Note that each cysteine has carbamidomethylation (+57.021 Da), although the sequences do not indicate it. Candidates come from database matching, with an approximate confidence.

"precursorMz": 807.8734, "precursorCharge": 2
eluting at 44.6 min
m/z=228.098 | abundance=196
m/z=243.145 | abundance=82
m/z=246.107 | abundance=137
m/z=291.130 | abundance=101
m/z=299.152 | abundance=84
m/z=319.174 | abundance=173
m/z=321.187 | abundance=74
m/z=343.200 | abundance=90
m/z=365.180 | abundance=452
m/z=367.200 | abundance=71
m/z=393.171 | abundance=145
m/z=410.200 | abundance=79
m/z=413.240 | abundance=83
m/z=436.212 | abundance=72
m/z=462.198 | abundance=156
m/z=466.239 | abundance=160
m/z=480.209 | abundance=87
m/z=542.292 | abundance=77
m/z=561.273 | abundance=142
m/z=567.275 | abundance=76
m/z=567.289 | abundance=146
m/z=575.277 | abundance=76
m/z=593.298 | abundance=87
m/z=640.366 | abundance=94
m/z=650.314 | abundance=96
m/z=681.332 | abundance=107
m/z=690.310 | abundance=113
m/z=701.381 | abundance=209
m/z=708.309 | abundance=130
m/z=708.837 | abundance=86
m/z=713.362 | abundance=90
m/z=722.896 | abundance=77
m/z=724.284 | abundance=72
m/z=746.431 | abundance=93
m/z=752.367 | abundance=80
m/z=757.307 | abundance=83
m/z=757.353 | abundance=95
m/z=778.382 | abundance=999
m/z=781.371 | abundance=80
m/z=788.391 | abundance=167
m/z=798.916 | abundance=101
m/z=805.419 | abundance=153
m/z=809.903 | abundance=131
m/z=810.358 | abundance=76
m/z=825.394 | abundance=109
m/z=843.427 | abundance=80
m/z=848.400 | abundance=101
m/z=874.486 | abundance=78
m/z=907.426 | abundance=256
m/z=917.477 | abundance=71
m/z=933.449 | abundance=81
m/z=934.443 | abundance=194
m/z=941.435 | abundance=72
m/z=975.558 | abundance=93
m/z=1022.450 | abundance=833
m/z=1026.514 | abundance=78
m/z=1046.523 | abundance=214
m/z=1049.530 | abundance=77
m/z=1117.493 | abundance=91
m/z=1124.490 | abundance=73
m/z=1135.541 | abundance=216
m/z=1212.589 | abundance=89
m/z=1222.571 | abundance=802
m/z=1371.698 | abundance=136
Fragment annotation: b3-H2O (228.098), b3 (246.107), y3 (319.174), a4 (365.180), b4 (393.171), b5-H2O (462.198), y4 (466.239), b5 (480.209), y5 (567.289), b6-H2O (575.277), b6 (593.298), y6 (681.332), b7-H2O (690.310), b7 (708.309), y14^2 (757.353), y7 (778.382), y8 (907.426), y9 (1022.450), y10 (1135.541), y11 (1222.571)
ID: TSGFSLDEPNTFGSR - 0.99
PTMs: none
Molecular formula: C69H103N19O26
Calculated mass: 1613.7322 Da
Mass error: +0.1 ppm
Intensity explained: 55%
Cleavages seen: 11 of 14
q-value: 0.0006
Specificity: one end was not made by the enzyme
Order not shown by the fragments: S2-G3, G13-R15

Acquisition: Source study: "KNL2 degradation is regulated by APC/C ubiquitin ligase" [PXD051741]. Material from Arabidopsis thaliana was analysed. Recorded for this sample: extract: IgG bead affinity purification, in-gel tryptic digest. The proteins had been digested by trypsin. Spectrometer: maXis.